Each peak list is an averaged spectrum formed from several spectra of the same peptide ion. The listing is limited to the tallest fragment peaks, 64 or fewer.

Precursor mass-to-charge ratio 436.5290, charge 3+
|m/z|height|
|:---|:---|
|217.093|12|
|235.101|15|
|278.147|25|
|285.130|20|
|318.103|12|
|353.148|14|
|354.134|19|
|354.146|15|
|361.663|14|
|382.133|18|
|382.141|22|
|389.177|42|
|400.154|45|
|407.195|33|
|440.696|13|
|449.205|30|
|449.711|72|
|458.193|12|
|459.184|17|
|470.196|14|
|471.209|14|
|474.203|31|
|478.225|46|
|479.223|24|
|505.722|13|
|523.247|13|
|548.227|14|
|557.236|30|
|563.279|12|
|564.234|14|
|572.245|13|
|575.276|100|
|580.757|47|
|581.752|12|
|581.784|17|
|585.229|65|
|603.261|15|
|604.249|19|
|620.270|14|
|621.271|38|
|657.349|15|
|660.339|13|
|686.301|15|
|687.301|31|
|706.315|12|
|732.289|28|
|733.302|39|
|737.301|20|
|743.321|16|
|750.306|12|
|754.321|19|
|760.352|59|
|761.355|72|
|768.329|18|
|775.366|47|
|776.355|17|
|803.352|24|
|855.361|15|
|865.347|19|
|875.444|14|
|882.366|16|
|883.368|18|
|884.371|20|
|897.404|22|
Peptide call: FDFHGQ(deam)PAEMK
Certainty: confident
Modifications: deamidation on Q6 | Elemental formula: C59H82N14O18S | Explained intensity: 43%
Labelled peaks: 278.147 (y2) | 407.195 (y3) | 478.225 (y4) | 575.276 (y5) | 761.355 (y7) | 449.711 (y8 2+) | 523.247 (y9 2+) | 580.757 (y10 2+) | 604.249 (b5) | 733.302 (b6) | 389.177 (y3-H2O) | 686.301 (y6-H2O) | 687.301 (y6-NH3) | 743.321 (y7-H2O) | 440.696 (y8-H2O 2+) | 883.368 (b8-H2O) | 884.371 (b8-NH3) | 572.245 (b10-H2O 2+) | 235.101 (a2) | 285.130 (internal FH) | 479.223 (y4 M+1)

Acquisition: Sample from Zea mays. How were the ions fragmented? By CID.